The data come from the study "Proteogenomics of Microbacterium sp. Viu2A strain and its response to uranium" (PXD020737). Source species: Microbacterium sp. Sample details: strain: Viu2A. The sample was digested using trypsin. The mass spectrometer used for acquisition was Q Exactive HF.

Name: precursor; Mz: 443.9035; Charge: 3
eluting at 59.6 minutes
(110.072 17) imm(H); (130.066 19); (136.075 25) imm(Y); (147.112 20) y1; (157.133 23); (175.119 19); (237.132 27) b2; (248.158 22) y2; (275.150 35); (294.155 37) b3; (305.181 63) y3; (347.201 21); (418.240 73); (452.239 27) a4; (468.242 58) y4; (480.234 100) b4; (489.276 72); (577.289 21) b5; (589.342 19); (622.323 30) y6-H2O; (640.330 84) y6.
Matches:
#1 VHGWPLATYGTK	almost certain, 99%
Mods: none
Share of listed intensity explained: 65%
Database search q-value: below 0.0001
Precursor neutral mass: 1328.689 Da
Residues the ladder does not order: V1-H2, A7-T8